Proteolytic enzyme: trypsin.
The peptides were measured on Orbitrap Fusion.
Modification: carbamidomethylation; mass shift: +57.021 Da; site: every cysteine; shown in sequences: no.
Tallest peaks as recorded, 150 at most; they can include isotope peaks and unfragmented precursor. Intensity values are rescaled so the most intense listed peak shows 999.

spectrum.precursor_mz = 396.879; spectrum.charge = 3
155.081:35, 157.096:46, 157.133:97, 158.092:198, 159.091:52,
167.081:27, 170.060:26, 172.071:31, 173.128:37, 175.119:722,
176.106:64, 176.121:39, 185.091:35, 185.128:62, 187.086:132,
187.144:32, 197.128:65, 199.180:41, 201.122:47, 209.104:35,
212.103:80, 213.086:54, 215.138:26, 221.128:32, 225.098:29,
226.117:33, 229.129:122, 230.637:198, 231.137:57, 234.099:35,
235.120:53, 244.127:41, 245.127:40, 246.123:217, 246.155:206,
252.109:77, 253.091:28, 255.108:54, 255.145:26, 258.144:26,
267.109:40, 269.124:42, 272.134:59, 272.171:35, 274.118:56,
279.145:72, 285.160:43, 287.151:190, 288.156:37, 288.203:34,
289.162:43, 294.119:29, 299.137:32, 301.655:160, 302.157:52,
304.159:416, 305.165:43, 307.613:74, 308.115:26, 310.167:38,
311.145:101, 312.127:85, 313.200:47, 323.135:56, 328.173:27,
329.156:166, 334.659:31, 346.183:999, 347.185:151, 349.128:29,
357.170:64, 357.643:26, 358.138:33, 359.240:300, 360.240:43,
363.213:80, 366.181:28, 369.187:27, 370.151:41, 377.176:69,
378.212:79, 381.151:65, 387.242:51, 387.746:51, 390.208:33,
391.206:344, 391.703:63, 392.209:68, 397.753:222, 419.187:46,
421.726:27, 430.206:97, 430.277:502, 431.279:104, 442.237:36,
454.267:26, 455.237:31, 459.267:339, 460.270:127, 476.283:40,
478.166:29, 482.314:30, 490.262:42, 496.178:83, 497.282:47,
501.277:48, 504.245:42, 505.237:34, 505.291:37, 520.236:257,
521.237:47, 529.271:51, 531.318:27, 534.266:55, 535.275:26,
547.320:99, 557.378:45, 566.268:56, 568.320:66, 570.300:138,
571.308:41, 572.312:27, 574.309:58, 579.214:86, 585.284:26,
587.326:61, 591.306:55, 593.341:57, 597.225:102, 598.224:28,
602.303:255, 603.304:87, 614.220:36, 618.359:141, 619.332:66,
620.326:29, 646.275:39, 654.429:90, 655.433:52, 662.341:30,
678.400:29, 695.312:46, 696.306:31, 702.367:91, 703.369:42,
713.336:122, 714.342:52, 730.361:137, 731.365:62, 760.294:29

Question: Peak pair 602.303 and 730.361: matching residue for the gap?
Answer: Difference 128.058, in line with glutamine (Q) (residue mass 128.059).

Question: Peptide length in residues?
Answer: 10 amino acid residues.

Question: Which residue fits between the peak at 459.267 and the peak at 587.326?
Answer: It works out to 128.059, which fits glutamine (Q) (residue mass 128.059).

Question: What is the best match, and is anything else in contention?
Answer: FRSPNQLGNR
Est. probability: 0.99

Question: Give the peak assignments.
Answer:
y(1)+: 175.119
y(2)+: 289.162
y(3)+: 346.183
y(4)+: 459.267
y(5)+: 587.326
b(3)+: 391.206
b(5)+: 602.303
b(5)++: 301.655
b(6)+: 730.361
y(1)-NH3+: 158.092
y(2)-NH3+: 272.134
y(3)-H2O+: 328.173
y(3)-NH3+: 329.156
y(4)-NH3+: 442.237
y(5)-NH3+: 570.300
b(2)-NH3+: 287.151
b(6)-NH3+: 713.336
b(6)-NH3++: 357.170
a(3)+: 363.213
a(5)+: 574.309
a(6)+: 702.367
internal RSPN: 455.237
y(1)+ isotope: 176.121
b(2)-NH3+ isotope: 288.156
b(5)++ isotope: 302.157
y(3)+ isotope: 347.185
b(3)+ isotope: 392.209
y(4)+ isotope: 460.270
y(5)-NH3+ isotope: 571.308
y(5)-NH3+ 2nd isotope: 572.312
b(5)+ isotope: 603.304
a(6)+ isotope: 703.369
b(6)-NH3+ isotope: 714.342
b(6)+ isotope: 731.365
Another precursor seems to contribute: GGHEDTYALAR (3+), giving y(2)+ 246.155, b(3)+ 252.109, y(3)+ 359.240, b(4)+ 381.151, y(4)+ 430.277, b(5)+ 496.178, y(5)+ 593.341, b(6)+ 597.225